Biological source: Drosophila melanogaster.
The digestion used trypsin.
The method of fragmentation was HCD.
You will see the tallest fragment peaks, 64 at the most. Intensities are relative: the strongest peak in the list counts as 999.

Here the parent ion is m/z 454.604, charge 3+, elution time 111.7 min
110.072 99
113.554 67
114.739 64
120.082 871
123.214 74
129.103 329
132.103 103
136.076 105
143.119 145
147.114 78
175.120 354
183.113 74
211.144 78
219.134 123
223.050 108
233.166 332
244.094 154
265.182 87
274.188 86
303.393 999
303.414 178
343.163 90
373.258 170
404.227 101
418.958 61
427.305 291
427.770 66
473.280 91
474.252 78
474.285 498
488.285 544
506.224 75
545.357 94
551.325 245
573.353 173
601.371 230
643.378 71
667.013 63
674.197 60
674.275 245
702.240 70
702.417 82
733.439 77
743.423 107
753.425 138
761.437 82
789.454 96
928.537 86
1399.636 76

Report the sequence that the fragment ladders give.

Taking the precursor at m/z 454.604 with its charge of 3+, we get a neutral mass of 1360.790 Da.

y series | from C-terminus | start H2O + H+ (19.018):
y1 175.120: +156.102 = R
y2 274.188: +99.068 = V
y3 373.258: +99.070 = V
y4 488.285: +115.027 = D
y5 601.371: +113.086 = L/I
y6 702.417: +101.046 = T
y7 789.454: +87.037 = S
From the final y ion to the full peptide (MH+): 572.34 = an unassigned stretch

b ions in order from the N-terminus, measured from a proton (1.007):
b? 474.285: +473.278 = an unassigned stretch
b? 573.353: +99.068 = V
b? 761.437: +188.084 = a gap (could be S + T, in either order)

So far the sequence reads {473.278}VSTLDVVR, with masses in place of the unread parts. L stands for leucine or isoleucine, which have the same mass.

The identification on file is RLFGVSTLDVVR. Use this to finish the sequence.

Gap 473.278 -> RLFG (473.275)
Total: 1360.783 Da calculated, 1360.790 Da from the precursor.

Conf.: near certain
Ion assignments: y1 (175.12) | y2 (274.19) | y3 (373.26) | y4 (488.29) | y5 (601.37) | y6 (702.42) | y7 (789.45) | b4 (474.29) | b5 (573.35) | b7 (761.44) | b7-18 (743.42) | a5 (545.36) | a7 (733.44) | immonium F (120.08)